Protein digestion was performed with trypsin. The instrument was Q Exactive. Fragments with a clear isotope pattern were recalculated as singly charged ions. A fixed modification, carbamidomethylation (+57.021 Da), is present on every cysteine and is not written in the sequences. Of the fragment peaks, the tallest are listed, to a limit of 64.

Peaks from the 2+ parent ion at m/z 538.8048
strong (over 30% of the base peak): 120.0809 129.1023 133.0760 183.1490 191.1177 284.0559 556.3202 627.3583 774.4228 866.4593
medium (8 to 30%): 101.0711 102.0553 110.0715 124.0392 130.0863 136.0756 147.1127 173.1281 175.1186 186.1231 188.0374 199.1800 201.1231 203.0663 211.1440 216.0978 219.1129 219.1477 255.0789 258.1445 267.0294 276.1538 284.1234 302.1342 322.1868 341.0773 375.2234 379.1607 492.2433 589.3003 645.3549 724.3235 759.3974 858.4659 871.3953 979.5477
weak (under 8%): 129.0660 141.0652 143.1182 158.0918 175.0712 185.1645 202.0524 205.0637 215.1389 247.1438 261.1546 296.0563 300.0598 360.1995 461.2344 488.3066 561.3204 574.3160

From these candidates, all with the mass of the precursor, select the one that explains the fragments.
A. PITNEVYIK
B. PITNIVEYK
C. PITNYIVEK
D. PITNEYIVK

C fits best. Matched b and y ions by option: 4 for A, 4 for B, 8 for C and 4 for D.

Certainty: 0.99
Peak annotations: {"a2": 183.1490, "y7": 866.4593, "y1-H2O": 129.1023, "y1": 147.1127, "int. TNY": 379.1607, "b2": 211.1440, "Y immonium": 136.0756, "int. ITNY": 492.2433, "y3": 375.2234, "y1-NH3": 130.0863, "b5": 589.3003, "y2-H2O": 258.1445, "y2": 276.1538, "E immonium": 102.0553, "y8": 979.5477, "y4": 488.3066}